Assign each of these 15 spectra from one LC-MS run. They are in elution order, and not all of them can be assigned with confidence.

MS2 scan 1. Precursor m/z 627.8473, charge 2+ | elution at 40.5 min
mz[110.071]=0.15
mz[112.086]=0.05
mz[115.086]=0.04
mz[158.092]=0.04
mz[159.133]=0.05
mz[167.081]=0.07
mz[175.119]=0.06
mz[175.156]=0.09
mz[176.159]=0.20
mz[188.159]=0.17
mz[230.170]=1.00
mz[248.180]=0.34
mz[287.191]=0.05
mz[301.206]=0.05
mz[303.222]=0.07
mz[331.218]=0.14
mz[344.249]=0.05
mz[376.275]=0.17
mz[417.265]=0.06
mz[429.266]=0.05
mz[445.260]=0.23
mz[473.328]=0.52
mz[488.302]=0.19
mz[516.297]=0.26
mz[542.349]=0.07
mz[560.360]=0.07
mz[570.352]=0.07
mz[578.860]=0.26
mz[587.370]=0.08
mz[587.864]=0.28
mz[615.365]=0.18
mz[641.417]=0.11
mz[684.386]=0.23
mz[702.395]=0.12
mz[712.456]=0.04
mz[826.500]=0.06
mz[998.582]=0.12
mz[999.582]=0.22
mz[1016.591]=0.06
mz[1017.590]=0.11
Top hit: [+229.1629]-TNAVS[+79.9663]PK[+229.1629]
Posterior probability: 99%
Elemental formula: C46[13C]8H94N11[15N]2O18P
Theoretical neutral mass: 1253.6786 Da
Matched intensity: 60%
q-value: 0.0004
From protein: Dynamin-binding protein (DNMBP, Q6XZF7)
Measured neutral mass: 1253.680 Da
Order taken from the database: none
Assigned peaks:
tag ion	230.170
y2	473.328
precursor-H3PO4++	578.860
b3	516.297
b5-H3PO4	684.386
b2	445.260
a3	488.302
b4	615.365
y1	376.275
b1	331.218
y4-H3PO4	641.417
a4	587.370
a1	303.222
y3-H3PO4	542.349
y6-H3PO4	826.500
a2	417.265
y5-H3PO4	712.456

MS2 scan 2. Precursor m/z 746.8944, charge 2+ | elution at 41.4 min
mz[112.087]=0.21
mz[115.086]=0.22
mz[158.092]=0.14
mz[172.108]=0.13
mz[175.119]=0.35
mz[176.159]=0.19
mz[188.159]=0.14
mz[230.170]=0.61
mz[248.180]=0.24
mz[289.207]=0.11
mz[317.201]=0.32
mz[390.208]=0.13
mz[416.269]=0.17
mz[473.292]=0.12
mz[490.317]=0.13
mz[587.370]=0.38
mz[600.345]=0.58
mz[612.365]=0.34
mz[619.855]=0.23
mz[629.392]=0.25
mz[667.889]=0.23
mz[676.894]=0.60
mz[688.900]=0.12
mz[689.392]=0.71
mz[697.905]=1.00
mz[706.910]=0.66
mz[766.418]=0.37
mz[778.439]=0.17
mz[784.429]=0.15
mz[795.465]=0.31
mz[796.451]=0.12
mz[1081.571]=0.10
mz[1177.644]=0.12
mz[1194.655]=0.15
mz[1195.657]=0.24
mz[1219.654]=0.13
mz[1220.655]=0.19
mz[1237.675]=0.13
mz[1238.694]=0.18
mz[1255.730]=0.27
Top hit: [+229.1629]-SVGRPS[+79.9663]PLASGR
Posterior probability: 99%
Elemental formula: C57[13C]4H107N19[15N]O21P
Theoretical neutral mass: 1491.7762 Da
Matched intensity: 46%
From protein: USP6 N-terminal-like protein (USP6NL, Q92738)
Measured neutral mass: 1491.774 Da
Order taken from the database: P5-S6, P7-L8, A9-G11
Assigned peaks:
precursor-H3PO4++	697.905
tag ion	230.170
y6	600.345
y8-H3PO4	766.418
y1	175.119
b4-NH3	612.365
b1	317.201
b6-H3PO4	795.465
b4	629.392
R-NH3 immonium	112.087
b2	416.269
y1-NH3	158.092
y4	390.208
b3	473.292
a1	289.207

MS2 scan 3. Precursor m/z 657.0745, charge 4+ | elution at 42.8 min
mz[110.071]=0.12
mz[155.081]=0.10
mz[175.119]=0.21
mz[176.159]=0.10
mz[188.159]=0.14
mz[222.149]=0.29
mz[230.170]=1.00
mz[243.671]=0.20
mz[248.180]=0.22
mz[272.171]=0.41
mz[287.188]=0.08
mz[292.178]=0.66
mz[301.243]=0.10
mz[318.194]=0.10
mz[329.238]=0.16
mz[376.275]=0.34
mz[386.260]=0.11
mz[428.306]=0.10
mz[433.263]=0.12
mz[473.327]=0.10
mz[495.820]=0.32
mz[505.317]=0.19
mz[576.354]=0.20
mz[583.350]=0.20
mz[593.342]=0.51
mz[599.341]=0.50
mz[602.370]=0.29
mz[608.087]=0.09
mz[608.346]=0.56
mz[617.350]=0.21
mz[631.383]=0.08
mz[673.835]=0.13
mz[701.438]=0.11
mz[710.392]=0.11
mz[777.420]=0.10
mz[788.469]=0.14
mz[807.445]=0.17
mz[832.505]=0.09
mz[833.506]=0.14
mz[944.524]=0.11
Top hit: [+229.1629]-GRAS[+79.9663]PGGVSTSS[+79.9663]SDGK[+229.1629]AEK[+229.1629]
Posterior probability: 20%
Other candidates: [+229.1629]-GRAS[+79.9663]PGGVSTS[+79.9663]SSDGK[+229.1629]AEK[+229.1629] (prob. 20%); [+229.1629]-GRAS[+79.9663]PGGVS[+79.9663]TSSSDGK[+229.1629]AEK[+229.1629] (prob. 20%); [+229.1629]-GRAS[+79.9663]PGGVSTSSS[+79.9663]DGK[+229.1629]AEK[+229.1629] (prob. 15%); another sequence or form (prob. 25%)
Measured neutral mass: 2624.269 Da
Assigned peaks (top candidate):
tag ion	230.170
b4-H3PO4++	292.178
y1	376.275
y5++	495.820
b2++	222.149
b4-H3PO4	583.350
y3	576.354
y2	505.317
b1	287.188

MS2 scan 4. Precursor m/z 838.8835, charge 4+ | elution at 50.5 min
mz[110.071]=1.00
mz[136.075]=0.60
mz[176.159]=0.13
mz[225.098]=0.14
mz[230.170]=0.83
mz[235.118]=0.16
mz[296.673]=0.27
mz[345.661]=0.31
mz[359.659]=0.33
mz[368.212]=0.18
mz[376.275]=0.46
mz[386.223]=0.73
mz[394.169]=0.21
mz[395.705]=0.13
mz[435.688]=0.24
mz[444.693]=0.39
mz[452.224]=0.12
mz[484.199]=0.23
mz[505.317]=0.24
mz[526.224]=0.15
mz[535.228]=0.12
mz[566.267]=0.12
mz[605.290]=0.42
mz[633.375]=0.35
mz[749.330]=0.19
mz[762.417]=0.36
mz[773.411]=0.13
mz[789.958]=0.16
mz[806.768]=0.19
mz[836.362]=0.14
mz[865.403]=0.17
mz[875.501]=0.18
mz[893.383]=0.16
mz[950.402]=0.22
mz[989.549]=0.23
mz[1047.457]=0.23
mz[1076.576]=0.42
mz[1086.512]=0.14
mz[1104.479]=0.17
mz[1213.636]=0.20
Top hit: [+229.1629]-SS[+79.9663]PHSTYYM[+15.9949]GQSSSGGSIHSNLEQEK[+229.1629]
Posterior probability: 50%
Other candidates: [+229.1629]-S[+79.9663]SPHSTYYM[+15.9949]GQSSSGGSIHSNLEQEK[+229.1629] (prob. 40%)
From protein: Kinase D-interacting substrate of 220 kDa (KIDINS220, Q9ULH0)
Measured neutral mass: 3351.505 Da
Assigned peaks (top candidate):
H immonium	110.071
tag ion	230.170
b2-H3PO4	386.223
Y immonium	136.075
y1	376.275
y7	1076.576
b6-H2O++	444.693
y4	762.417
y3	633.375
b4++	359.659
y2	505.317
y6	989.549
b2	484.199
b5-H2O++	394.169
y8	1213.636
y5	875.501
internal PH	235.118
b7-H2O++	526.224
internal HS	225.098
b7++	535.228
internal IHSN	452.224

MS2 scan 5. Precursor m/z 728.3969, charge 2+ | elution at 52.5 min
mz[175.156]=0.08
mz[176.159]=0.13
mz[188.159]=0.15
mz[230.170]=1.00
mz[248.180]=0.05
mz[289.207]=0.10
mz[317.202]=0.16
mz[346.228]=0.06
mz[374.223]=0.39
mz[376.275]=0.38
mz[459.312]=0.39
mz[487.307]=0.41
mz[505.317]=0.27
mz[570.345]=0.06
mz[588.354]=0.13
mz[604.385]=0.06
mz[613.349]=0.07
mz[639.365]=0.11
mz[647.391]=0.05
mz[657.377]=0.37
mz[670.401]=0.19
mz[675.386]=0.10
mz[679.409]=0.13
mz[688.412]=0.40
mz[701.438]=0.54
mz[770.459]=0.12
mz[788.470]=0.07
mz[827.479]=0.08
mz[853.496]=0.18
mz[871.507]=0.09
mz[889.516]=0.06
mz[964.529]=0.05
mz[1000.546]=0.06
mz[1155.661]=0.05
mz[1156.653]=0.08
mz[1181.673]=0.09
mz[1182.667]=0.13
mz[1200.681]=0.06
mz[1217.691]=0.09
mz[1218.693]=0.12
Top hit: [+229.1629]-SGITS[+79.9663]PVEK[+229.1629]
Posterior probability: 95%
Elemental formula: C55[13C]8H109N12[15N]2O22P
Theoretical neutral mass: 1454.7788 Da
Matched intensity: 68%
From protein: Histone-lysine N-methyltransferase 2D (KMT2D, O14686)
Measured neutral mass: 1454.779 Da
Order taken from the database: none
Assigned peaks:
tag ion	230.170
y4	701.438
b3	487.307
b2	374.223
a3	459.312
y1	376.275
b5-H3PO4	657.377
y2	505.317
b7-H3PO4	853.496
b1	317.202
b4	588.354
precursor-H3PO4++	679.409
y5-H3PO4	770.459
a1	289.207
y6-H3PO4	871.507
b4-H2O	570.345
y3	604.385
a2	346.228

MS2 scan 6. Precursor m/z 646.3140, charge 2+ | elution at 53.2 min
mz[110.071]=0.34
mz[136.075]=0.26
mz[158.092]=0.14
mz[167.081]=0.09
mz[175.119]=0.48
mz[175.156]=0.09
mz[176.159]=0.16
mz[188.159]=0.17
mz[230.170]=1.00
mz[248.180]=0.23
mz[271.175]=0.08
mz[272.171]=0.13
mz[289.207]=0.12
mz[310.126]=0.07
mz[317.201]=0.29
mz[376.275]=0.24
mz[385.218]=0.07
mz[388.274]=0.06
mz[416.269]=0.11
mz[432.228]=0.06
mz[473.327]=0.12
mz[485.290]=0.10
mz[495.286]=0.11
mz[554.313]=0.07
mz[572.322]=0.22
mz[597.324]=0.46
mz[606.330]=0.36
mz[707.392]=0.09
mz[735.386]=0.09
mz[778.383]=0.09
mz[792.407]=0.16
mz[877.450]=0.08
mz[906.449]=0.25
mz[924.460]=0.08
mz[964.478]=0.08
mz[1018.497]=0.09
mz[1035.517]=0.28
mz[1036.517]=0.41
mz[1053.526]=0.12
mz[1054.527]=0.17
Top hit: [+229.1629]-SVS[+79.9663]SYGNIR
Posterior probability: 65%
Other candidates: [+229.1629]-SVSS[+79.9663]YGNIR (prob. 30%)
From protein: Regulatory-associated protein of mTOR (RPTOR, Q8N122)
Measured neutral mass: 1290.613 Da
Assigned peaks (top candidate):
tag ion	230.170
y1	175.119
precursor-H3PO4++	597.324
b1	317.201
Y immonium	136.075
b7-H3PO4	906.449
b4-H3PO4	572.322
b6-H3PO4	792.407
y1-NH3	158.092
a1	289.207
b2	416.269
b3-H3PO4	485.290
y7-H3PO4	778.383
b5-H3PO4	735.386
y8-H3PO4	877.450
y2-NH3	271.175
y3-NH3	385.218
a2	388.274

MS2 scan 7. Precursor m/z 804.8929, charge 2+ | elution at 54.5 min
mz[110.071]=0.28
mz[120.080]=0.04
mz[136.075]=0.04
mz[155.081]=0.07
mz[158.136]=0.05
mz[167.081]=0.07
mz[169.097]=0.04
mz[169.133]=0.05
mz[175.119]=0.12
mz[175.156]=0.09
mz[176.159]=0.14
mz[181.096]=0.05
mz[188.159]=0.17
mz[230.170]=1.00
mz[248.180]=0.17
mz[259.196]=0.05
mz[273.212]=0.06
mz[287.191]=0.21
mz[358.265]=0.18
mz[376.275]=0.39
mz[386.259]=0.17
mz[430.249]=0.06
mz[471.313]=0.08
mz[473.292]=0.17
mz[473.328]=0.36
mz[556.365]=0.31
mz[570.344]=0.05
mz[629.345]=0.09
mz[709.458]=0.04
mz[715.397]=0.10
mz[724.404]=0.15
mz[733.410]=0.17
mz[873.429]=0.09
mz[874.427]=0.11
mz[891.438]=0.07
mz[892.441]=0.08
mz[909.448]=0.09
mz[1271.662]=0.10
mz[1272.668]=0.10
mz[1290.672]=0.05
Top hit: [+229.1629]-GVSS[+79.9663]SFDM[+15.9949]PK[+229.1629]
Posterior probability: 50%
Other candidates: [+229.1629]-GVSSS[+79.9663]FDM[+15.9949]PK[+229.1629] (prob. 50%)
From protein: FYVE, RhoGEF and PH domain-containing protein 6 (FGD6, Q6ZV73)
Measured neutral mass: 1607.771 Da
Assigned peaks (top candidate):
tag ion	230.170
y1	376.275
y2	473.328
y3-CH4SO	556.365
b1	287.191
a2	358.265
b3	473.292
b2	386.259
b5-H3PO4	629.345
b7-H3PO4 isotope	892.441
b7-H3PO4	891.438
a1	259.196
F immonium	120.080

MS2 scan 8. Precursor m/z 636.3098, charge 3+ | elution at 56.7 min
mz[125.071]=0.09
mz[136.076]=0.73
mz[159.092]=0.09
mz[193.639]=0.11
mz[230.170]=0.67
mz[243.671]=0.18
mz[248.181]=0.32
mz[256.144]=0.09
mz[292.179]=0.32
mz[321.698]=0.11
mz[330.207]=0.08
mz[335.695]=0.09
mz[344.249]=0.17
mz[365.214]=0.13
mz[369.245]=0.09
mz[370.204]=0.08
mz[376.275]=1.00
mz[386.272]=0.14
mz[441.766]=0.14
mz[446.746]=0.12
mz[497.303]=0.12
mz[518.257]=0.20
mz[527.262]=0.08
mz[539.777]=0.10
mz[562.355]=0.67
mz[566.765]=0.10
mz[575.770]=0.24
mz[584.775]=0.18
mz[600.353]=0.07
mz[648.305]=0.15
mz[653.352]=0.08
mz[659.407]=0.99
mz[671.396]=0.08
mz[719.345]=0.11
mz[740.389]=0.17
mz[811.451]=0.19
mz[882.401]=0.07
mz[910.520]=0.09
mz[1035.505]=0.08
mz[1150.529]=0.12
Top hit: [+229.1629]-RQS[+79.9663]SSYDDPWK[+229.1629]
Posterior probability: 90%
Other candidates: [+229.1629]-RQSS[+79.9663]SYDDPWK[+229.1629] (prob. 5%)
Elemental formula: C75[13C]8H126N19[15N]2O28P
Theoretical neutral mass: 1905.9028 Da
Matched intensity: 68%
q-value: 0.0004
From protein: RalBP1-associated Eps domain-containing protein 1 (REPS1, Q96D71)
Measured neutral mass: 1905.908 Da
Order taken from the database: Q2-D8
Assigned peaks (top candidate):
y1	376.275
y3	659.407
Y immonium	136.076
tag ion	230.170
y2	562.355
b3-H3PO4++	292.179
b8-H3PO4++	575.770
b7-H3PO4++	518.257
y9-H3PO4++	648.305
b1	386.272
b2-NH3	497.303
b8-H3PO4	1150.529
y3-NH3++	321.698
b1++	193.639
W immonium	159.092
b4-H3PO4++	335.695
b7-H3PO4	1035.505
y3++	330.207

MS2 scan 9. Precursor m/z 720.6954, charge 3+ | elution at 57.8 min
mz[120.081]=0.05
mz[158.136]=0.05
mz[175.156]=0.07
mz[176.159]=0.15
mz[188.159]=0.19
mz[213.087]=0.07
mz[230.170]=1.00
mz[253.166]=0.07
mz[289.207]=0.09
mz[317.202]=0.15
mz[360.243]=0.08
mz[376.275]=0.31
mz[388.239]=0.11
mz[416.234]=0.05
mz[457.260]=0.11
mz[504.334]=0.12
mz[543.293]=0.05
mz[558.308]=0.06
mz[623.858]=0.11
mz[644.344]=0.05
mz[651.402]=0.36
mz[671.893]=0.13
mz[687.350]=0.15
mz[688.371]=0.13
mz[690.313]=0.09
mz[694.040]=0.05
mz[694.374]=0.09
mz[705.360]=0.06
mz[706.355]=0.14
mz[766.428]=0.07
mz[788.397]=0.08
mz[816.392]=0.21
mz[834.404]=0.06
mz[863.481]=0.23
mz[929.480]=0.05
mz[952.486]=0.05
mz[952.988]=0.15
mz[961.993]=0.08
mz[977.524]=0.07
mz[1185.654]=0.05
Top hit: [+229.1629]-SAS[+79.9663]TEELRNPDFQK[+229.1629]
Posterior probability: 75%
Other candidates: [+229.1629]-SAST[+79.9663]EELRNPDFQK[+229.1629] (prob. 20%)
From protein: KN motif and ankyrin repeat domain-containing protein 1 (KANK1, Q14678)
Measured neutral mass: 2159.064 Da
Assigned peaks (top candidate):
tag ion	230.170
y3	651.402
y1	376.275
y5	863.481
b6-H3PO4	816.392
b1	317.202
b5-H3PO4	687.350
b11-H3PO4++	706.355
y2	504.334
y8++	623.858
b2	388.239
b3-H3PO4	457.260
a1	289.207
a2	360.243
internal PD	213.087
y6	977.524
y4	766.428
b4-H3PO4	558.308
F immonium	120.081
b7-H3PO4	929.480
b8-H3PO4++	543.293

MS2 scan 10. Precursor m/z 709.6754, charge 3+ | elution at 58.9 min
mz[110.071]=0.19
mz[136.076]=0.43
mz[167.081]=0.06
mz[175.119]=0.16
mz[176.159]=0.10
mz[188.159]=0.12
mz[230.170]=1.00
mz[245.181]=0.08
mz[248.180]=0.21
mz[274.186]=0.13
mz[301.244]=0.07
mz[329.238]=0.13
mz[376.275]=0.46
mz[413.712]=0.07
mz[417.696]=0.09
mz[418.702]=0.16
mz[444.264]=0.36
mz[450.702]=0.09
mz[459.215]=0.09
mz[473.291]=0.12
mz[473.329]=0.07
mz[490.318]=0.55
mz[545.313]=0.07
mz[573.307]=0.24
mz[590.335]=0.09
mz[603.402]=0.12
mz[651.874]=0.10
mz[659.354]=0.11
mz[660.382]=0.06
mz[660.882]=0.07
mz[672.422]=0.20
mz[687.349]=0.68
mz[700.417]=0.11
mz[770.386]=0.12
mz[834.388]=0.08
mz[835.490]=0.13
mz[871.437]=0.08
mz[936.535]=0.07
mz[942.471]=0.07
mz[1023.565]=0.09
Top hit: [+229.1629]-VDENM[+15.9949]TASTYS[+79.9663]LNK[+229.1629]
Posterior probability: 98%
Elemental formula: C81[13C]8H146N19[15N]2O34PS
Theoretical neutral mass: 2126.0008 Da
Matched intensity: 72%
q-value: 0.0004
From protein: Protein TANC2 (TANC2, Q9HCD6)
Measured neutral mass: 2126.004 Da
Order taken from the database: T6-S11
Assigned peaks:
tag ion	230.170
b4	687.349
y2	490.318
y1	376.275
Y immonium	136.076
b2	444.264
b3	573.307
y4-H3PO4	672.422
b1	329.238
y5-H3PO4	835.490
y3	603.402
y2-NH3	473.291
b5-CH4SO	770.386
a4	659.354
y7-H3PO4	1023.565
b5	834.388
b6-CH4SO	871.437
a1	301.244
b7-CH4SO	942.471
a3	545.313
y6-H3PO4	936.535

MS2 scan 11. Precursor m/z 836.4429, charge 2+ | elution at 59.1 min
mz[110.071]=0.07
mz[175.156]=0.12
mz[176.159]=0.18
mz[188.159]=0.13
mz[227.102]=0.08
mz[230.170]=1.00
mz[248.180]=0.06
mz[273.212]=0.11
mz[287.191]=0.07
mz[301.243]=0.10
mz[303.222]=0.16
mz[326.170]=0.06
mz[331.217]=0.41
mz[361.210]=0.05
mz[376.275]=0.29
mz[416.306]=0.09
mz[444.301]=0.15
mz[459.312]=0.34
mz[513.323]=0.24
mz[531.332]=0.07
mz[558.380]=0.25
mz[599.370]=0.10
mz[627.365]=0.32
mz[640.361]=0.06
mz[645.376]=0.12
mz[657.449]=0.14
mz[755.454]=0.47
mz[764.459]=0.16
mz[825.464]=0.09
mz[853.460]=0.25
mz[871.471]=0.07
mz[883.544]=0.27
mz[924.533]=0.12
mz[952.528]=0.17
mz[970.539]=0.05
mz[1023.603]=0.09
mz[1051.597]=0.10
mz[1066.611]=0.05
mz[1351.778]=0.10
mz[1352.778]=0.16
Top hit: [+229.1629]-TIS[+79.9663]NPEVVM[+15.9949]K[+229.1629]
Posterior probability: 99%
Elemental formula: C64[13C]8H125N14[15N]2O24PS
Theoretical neutral mass: 1670.8720 Da
Matched intensity: 61%
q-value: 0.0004
From protein: Afadin (AFDN, P55196)
Measured neutral mass: 1670.871 Da
Order taken from the database: S3-M9
Assigned peaks:
tag ion	230.170
b1	331.217
y2-CH4SO	459.312
b4-H3PO4	627.365
y1	376.275
y6-CH4SO	883.544
b6-H3PO4	853.460
y3-CH4SO	558.380
b3-H3PO4	513.323
b7-H3PO4	952.528
a1	303.222
b2	444.301
y4-CH4SO	657.449
b8-H3PO4	1051.597
a2	416.306
internal PEV	326.170

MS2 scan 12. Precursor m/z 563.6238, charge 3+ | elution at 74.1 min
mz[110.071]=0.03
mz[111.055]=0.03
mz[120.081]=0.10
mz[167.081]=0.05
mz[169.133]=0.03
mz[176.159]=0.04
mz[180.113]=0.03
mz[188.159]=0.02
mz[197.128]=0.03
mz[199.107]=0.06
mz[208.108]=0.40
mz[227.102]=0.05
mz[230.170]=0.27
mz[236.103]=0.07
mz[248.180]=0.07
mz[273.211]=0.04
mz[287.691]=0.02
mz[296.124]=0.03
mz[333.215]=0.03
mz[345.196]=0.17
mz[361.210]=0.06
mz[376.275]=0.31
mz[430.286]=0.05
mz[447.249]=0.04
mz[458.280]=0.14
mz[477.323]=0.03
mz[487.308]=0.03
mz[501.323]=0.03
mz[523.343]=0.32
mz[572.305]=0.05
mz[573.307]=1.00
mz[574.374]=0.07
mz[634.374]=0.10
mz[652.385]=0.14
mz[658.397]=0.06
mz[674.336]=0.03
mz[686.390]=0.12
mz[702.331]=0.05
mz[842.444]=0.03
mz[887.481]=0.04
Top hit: [+229.1629]-DIDISS[+79.9663]PEFK[+229.1629]
Posterior probability: 75%
Other candidates: [+229.1629]-DIDIS[+79.9663]SPEFK[+229.1629] (prob. 25%)
From protein: Neuroblast differentiation-associated protein AHNAK (AHNAK, Q09666)
Measured neutral mass: 1687.850 Da
Assigned peaks (top candidate):
b3	573.307
y2	523.343
y1	376.275
tag ion	230.170
b1	345.196
y3	652.385
b2	458.280
b4	686.390
y3-H2O	634.374
F immonium	120.081
internal PE-CO	199.107
a4	658.397
a2	430.286
internal PE	227.102
b6-H3PO4	842.444

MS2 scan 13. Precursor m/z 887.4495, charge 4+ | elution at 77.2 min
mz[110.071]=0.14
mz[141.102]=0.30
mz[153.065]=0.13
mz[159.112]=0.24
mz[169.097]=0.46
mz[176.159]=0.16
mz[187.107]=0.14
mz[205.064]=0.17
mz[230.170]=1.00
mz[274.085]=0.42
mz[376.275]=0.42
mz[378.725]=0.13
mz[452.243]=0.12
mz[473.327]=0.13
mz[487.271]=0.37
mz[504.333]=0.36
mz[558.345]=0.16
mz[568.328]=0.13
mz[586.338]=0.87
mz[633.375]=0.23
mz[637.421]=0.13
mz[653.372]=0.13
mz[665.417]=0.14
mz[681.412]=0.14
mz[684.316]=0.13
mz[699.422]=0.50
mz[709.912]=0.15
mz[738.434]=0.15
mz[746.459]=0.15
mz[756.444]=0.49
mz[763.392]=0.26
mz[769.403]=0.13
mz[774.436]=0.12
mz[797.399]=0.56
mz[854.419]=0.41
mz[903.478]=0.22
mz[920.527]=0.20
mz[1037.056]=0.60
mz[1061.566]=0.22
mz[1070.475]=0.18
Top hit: [+229.1629]-TS[+79.9663]SVLGM[+15.9949]SVESAPAVEEEK[+229.1629]GEELEQK[+229.1629]
Posterior probability: 50%
Other candidates: [+229.1629]-TSS[+79.9663]VLGM[+15.9949]SVESAPAVEEEK[+229.1629]GEELEQK[+229.1629] (prob. 40%); [+229.1629]-T[+79.9663]SSVLGM[+15.9949]SVESAPAVEEEK[+229.1629]GEELEQK[+229.1629] (prob. 5%)
From protein: TP53-binding protein 1 (TP53BP1, Q12888)
Measured neutral mass: 3545.769 Da
Assigned peaks (top candidate):
tag ion	230.170
b4-H3PO4	586.338
y14++	1037.056
b5	797.399
b5-H3PO4	699.422
b6-H3PO4	756.444
internal AP	169.097
y1	376.275
b6	854.419
b3-H3PO4	487.271
y2	504.333
internal AP-CO	141.102
internal SV-CO	159.112
y3	633.375
y7	1061.566
y11++	903.478
b8-H2O	1070.475
internal GM[+15.9949]	205.064
y4	746.459
y8++	709.912
internal SV	187.107
a5	769.403
b4	684.316
y9++	774.436

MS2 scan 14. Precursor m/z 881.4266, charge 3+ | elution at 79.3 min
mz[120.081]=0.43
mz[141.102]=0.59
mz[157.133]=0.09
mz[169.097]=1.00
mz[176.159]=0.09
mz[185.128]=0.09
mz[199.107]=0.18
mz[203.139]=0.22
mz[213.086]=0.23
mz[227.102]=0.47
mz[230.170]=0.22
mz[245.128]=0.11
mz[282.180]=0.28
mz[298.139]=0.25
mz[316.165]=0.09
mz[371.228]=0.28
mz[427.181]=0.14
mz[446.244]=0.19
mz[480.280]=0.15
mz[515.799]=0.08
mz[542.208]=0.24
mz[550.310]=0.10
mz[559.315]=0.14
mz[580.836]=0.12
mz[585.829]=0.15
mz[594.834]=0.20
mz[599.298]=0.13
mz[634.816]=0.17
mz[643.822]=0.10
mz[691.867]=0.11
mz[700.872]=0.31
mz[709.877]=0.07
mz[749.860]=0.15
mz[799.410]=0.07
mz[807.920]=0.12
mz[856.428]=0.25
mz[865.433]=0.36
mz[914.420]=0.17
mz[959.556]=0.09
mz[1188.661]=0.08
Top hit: [+229.1629]-TDK[+229.1629]SS[+79.9663]ASAPDVDDPEAFPALA
Posterior probability: 50%
Other candidates: [+229.1629]-TDK[+229.1629]S[+79.9663]SASAPDVDDPEAFPALA (prob. 45%)
From protein: SERPINE1 mRNA-binding protein 1 (SERBP1, Q8NC51)
Measured neutral mass: 2641.258 Da
Assigned peaks (top candidate):
internal AP	169.097
internal AP-CO	141.102
internal PE	227.102
F immonium	120.081
b13-H3PO4++	865.433
b10-H3PO4++	700.872
y4	371.228
internal PAL	282.180
internal PEA	298.139
internal PDVDD	542.208
internal PD	213.086
tag ion	230.170
y2	203.139
b8-H3PO4++	594.834
b2	446.244
internal PE-CO	199.107
b13++	914.420
b8-H2O++	634.816
b10++	749.860
b5-H3PO4++	480.280
b7-H3PO4++	559.315
internal PDVD	427.181
b7-H2O++	599.298
b12-H3PO4++	807.920
internal FP	245.128
b8++	643.822
b5-H3PO4	959.556
y2-H2O	185.128
internal AFP	316.165
b6-H3PO4++	515.799
b8-H3PO4	1188.661

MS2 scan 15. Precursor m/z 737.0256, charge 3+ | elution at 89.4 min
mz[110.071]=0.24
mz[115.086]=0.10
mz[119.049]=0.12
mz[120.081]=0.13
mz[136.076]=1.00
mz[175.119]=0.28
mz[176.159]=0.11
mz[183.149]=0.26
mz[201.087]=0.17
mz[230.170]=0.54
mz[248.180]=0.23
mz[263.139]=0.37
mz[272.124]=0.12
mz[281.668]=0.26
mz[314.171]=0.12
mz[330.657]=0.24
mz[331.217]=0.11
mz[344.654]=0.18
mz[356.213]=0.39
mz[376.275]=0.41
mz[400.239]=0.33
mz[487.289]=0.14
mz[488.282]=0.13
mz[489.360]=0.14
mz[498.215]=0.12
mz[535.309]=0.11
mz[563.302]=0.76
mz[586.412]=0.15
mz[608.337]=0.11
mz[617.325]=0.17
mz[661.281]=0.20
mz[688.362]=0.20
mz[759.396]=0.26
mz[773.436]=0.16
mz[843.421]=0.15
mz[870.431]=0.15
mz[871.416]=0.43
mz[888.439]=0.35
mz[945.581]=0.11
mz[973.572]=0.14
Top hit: [+229.1629]-TS[+79.9663]YPIYSSIEAAELAER
Posterior probability: 98%
Elemental formula: C92[13C]4H151N21[15N]O35P
Theoretical neutral mass: 2208.0554 Da
Matched intensity: 59%
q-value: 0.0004
From protein: Protein eva-1 homolog C (EVA1C, P58658)
Measured neutral mass: 2208.055 Da
Order taken from the database: P4-I5, Y6-I9, L14-E16
Assigned peaks:
Y immonium	136.076
b3-H3PO4	563.302
tag ion	230.170
b5	871.416
y8	888.439
b2-H3PO4	400.239
y1	175.119
y7	759.396
y6	688.362
b3	661.281
y5	617.325
internal EA	201.087
b5-H3PO4	773.436
a5	843.421
y8-H2O	870.431
y4	488.282
internal EAA	272.124
b2	498.215
internal IEA	314.171
b1	331.217

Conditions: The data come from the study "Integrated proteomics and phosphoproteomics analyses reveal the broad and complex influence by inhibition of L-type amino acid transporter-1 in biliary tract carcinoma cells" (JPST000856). organism=Homo sapiens. Sample conditions: strain: KKU-100; material: biliary tract cancer cells; extract: IMAC phosphopeptide enrichment. The proteins underwent trypsin digestion. Data acquired on Q Exactive.